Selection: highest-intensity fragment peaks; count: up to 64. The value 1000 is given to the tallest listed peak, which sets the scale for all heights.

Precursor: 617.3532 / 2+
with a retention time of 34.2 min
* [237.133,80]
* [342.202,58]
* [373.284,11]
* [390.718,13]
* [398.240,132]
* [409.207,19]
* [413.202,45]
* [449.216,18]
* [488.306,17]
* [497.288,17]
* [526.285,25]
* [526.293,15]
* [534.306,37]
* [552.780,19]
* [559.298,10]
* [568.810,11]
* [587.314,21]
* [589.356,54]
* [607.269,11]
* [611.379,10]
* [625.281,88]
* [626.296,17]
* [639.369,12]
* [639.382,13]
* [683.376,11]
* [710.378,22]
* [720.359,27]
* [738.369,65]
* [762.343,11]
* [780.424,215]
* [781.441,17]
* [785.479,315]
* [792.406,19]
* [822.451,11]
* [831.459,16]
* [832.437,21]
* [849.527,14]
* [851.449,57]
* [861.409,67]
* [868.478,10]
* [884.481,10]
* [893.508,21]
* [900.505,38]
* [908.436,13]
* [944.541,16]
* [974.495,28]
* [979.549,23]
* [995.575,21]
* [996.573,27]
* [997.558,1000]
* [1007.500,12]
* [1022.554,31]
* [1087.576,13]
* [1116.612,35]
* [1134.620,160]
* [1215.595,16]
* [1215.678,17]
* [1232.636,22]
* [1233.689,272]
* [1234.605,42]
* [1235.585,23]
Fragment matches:
b2 237.133
int. DIL 342.202
y3 373.284
int. PN[Deamidated]PV 409.207
int. N[Deamidated]PVT 413.202
b4 449.216
y4 488.306
int. PVTDI 526.285
y10-NH3²⁺ 559.298
y5 589.356
int. PN[Deamidated]PVTD 625.281
int. PVTDIL 639.369
y7 785.479
b8 861.409
y8 900.505
b9 974.495
y9-H2O 979.549
y9 997.558
b10 1087.576
y10-H2O 1116.612
y10 1134.620
prec 1233.689
Proposed sequence: VHPN[Deamidated]PVTDILK
Reliability: firm, 99%
Mods: deamidation on N4; Precursor error: +12.4 ppm; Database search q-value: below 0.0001; Neutral mass: 1232.692 Da; Residues whose order the peaks leave open: P5-V6

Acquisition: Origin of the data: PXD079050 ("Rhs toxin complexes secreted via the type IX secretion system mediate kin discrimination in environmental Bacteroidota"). Biological source: Chryseobacterium nematophagum. Sample conditions: material: culture supernatant (secreted proteins); genotype: wild type; time: overnight culture; extract: TCA precipitation. The peptides come from proteins digested with trypsin. Analysis was carried out on timsTOF HT.